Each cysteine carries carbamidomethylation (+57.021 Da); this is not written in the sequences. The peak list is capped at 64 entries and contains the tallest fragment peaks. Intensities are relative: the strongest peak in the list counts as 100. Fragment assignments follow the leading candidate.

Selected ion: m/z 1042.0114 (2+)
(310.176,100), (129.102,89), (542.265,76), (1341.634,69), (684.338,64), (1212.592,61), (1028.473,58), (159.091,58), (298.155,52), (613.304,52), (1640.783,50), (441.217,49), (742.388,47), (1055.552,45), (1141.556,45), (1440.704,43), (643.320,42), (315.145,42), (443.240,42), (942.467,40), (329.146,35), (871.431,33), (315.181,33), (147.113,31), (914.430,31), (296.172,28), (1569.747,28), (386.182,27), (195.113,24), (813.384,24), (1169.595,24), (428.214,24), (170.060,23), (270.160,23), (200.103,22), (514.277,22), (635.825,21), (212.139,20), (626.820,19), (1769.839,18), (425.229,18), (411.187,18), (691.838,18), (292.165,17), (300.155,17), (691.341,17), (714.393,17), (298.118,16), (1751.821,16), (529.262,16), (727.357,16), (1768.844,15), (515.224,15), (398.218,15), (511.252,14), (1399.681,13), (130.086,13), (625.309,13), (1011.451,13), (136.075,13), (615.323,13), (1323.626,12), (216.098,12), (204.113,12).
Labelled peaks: y2 (310.176), y1-H2O (129.102), y4 (542.265), y12 (1341.634), y6 (684.338), y11 (1212.592), y9 (1028.473), imm. W (159.091), b2-NH3 (298.155), y5 (613.304), y15 (1640.783), y3 (441.217), b6 (742.388), b9 (1055.552), y10 (1141.556), y13 (1440.704), b5 (643.320), internal WQ (315.145), b3 (443.240), b8 (942.467), internal QAE (329.146), b7 (871.431), b2 (315.181), y1 (147.113), y8 (914.430), y14 (1569.747), internal WQA (386.182), y7 (813.384), b10 (1169.595), internal QAEV (428.214), internal QA (200.103), b4 (514.277), b11++ (635.825), b11-H2O++ (626.820), y16 iso1 (1769.839), b3-H2O (425.229), b12-NH3++ (691.838), y2-H2O (292.165), internal AEV (300.155), b12-H2O++ (691.341), a6 (714.393), y16-NH3 (1751.821), b13-NH3++ (727.357), y16 (1768.844), internal WQAE (515.224), b12 (1399.681), y1-NH3 (130.086), b5-H2O (625.309), y9-NH3 (1011.451), imm. Y (136.075), a5 (615.323), y12-H2O (1323.626), internal NT (216.098)
Best candidate: KWQAEVEALNTEAATMYK (99%)
Modified residues: none; Formula: C92H143N23O30S; Cleavages seen: 16 of 17; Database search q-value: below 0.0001; Observed mass: 2082.008 Da; Order taken from the database: K1-W2

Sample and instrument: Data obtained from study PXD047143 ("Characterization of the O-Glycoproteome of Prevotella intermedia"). The sample derives from Prevotella intermedia ATCC 25611 = DSM 20706. Recorded for this sample: strain: ATCC 25611. Peptides were generated by digestion with trypsin. The instrument was Orbitrap Fusion Lumos.